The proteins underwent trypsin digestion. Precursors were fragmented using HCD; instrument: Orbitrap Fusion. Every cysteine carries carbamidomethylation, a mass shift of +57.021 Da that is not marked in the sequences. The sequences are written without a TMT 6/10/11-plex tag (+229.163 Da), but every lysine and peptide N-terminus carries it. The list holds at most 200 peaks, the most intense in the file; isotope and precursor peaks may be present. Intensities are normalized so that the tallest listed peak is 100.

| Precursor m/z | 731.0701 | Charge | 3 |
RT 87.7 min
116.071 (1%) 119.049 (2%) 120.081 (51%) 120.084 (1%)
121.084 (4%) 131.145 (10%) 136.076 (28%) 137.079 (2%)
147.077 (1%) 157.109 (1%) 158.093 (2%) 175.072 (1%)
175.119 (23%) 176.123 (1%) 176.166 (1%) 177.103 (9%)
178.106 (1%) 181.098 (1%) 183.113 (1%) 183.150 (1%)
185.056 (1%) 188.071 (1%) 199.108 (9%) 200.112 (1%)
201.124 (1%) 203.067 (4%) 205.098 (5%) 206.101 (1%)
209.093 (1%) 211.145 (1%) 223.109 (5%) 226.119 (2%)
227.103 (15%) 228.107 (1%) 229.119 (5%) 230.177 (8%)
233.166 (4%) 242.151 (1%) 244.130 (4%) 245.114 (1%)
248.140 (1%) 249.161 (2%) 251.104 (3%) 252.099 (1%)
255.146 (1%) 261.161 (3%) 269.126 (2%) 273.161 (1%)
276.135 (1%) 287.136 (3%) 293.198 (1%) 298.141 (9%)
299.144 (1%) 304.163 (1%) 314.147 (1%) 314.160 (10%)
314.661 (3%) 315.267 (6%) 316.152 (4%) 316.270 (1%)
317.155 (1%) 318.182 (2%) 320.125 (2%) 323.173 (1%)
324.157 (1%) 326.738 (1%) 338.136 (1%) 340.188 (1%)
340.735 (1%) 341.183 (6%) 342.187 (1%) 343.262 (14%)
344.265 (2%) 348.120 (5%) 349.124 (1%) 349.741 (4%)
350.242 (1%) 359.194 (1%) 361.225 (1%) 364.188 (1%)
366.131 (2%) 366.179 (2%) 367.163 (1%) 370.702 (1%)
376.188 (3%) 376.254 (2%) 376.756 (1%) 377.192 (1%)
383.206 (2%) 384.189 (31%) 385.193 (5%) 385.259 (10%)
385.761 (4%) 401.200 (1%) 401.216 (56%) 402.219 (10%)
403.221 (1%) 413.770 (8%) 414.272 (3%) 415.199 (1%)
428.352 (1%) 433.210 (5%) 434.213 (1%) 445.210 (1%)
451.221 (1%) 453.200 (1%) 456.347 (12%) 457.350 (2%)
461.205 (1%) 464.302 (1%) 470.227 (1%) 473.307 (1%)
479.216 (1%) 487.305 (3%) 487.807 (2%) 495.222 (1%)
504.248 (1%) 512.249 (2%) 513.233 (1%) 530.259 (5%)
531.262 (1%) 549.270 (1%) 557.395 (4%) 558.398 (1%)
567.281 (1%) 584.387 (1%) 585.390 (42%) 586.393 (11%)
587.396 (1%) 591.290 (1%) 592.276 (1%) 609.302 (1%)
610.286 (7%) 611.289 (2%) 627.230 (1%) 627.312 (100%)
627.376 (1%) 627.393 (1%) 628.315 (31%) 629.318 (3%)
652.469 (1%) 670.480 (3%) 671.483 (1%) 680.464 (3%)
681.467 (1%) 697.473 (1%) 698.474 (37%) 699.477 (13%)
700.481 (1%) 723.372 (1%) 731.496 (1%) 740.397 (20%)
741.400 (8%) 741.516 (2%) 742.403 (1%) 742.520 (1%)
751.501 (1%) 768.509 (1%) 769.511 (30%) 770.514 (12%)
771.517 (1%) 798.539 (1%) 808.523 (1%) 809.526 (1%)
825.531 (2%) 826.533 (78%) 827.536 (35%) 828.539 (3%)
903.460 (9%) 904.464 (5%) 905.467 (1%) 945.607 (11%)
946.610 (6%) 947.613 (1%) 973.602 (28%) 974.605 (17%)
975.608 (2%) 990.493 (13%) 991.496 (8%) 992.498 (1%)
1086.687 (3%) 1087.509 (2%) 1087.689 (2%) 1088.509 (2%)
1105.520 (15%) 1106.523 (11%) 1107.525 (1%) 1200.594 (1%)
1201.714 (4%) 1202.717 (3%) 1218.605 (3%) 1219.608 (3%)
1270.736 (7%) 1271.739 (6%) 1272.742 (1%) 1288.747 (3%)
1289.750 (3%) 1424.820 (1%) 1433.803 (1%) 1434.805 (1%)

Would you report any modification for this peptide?
No, none to report.

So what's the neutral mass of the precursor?
2190.188 Da, from (m/z − 1.00728) × 3.

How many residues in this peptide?
The peptide has 17 residues.

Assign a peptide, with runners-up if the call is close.
ILELAGFLDSYIPEPER (0.99)

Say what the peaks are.
120.081 = immonium F; 121.084 = immonium F isotope; 131.145 = tag reporter; 136.076 = immonium Y; 137.079 = immonium Y isotope; 157.109 = y1-H2O; 158.093 = y1-NH3; 175.072 = DS-CO internal; 175.119 = y1; 176.123 = y1 isotope; 177.103 = GF-CO internal; 178.106 = GF-CO internal isotope; 183.150 = IP-CO internal; 185.056 = DS-H2O internal; 199.108 = PE-CO internal; 200.112 = PE-CO internal isotope; 201.124 = LD-CO internal; 203.067 = DS internal; 205.098 = GF internal; 206.101 = GF internal isotope; 209.093 = PE-H2O internal; 211.145 = IP internal; 223.109 = SY-CO internal; 227.103 = PE internal; 228.107 = PE internal isotope; 229.119 = LD internal; 233.166 = FL-CO internal; 242.151 = LAG internal; 251.104 = SY internal; 261.161 = FL internal; 276.135 = AGF internal; 287.136 = y2-NH3; 298.141 = LDS-H2O internal; 299.144 = LDS-H2O internal isotope; 304.163 = y2; 314.160 = y5 2+; 314.661 = y5 2+ isotope; 316.152 = LDS internal; 317.155 = LDS internal isotope; 318.182 = GFL internal; 324.157 = PEP internal; 340.188 = IPE internal; 348.120 = DSY-H2O internal; 349.124 = DSY-H2O internal isotope; 364.188 = SYI internal; 366.131 = DSY internal; 370.702 = y6 2+; 376.188 = FLD internal; 377.192 = FLD internal isotope; 383.206 = y3-H2O; 384.189 = y3-NH3; 385.193 = y3-NH3 isotope; 401.216 = y3; 402.219 = y3 isotope; 403.221 = y3 2nd isotope; 433.210 = GFLD internal; 434.213 = GFLD internal isotope; 453.200 = PEPE internal; 479.216 = LDSY internal; 512.249 = y4-H2O; 513.233 = y4-NH3; 530.259 = y4; 531.262 = y4 isotope; 557.395 = a3; 558.398 = a3 isotope; 585.390 = b3; 586.393 = b3 isotope; 587.396 = b3 2nd isotope; 609.302 = y5-H2O; 610.286 = y5-NH3; 611.289 = y5-NH3 isotope; 627.312 = y5; 628.315 = y5 isotope; 629.318 = y5 2nd isotope; 680.464 = b4-H2O; 681.467 = b4-H2O isotope; 698.474 = b4; 699.477 = b4 isotope; 700.481 = b4 2nd isotope; 723.372 = y6-NH3; 740.397 = y6; 741.400 = y6 isotope; 742.403 = y6 2nd isotope; 751.501 = b5-H2O; 769.511 = b5; 770.514 = b5 isotope; 771.517 = b5 2nd isotope; 808.523 = b6-H2O; 809.526 = b6-H2O isotope; 826.533 = b6; 827.536 = b6 isotope; 828.539 = b6 2nd isotope; 903.460 = y7; 904.464 = y7 isotope; 905.467 = y7 2nd isotope; 945.607 = a7; 946.610 = a7 isotope; 947.613 = a7 2nd isotope; 973.602 = b7; 974.605 = b7 isotope; 975.608 = b7 2nd isotope; 990.493 = y8; 991.496 = y8 isotope; 992.498 = y8 2nd isotope; 1086.687 = b8; 1087.509 = y9-H2O; 1087.689 = b8 isotope; 1088.509 = y9-H2O isotope; 1105.520 = y9; 1106.523 = y9 isotope; 1107.525 = y9 2nd isotope; 1200.594 = y10-H2O; 1201.714 = b9; 1202.717 = b9 isotope; 1218.605 = y10; 1219.608 = y10 isotope; 1270.736 = b10-H2O; 1271.739 = b10-H2O isotope; 1272.742 = b10-H2O 2nd isotope; 1288.747 = b10; 1289.750 = b10 isotope; 1433.803 = b11-H2O; 1434.805 = b11-H2O isotope

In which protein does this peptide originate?
Elongation factor Tu (tufA, P0A6N3), residues 189 to 205.

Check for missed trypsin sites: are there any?
No site was missed.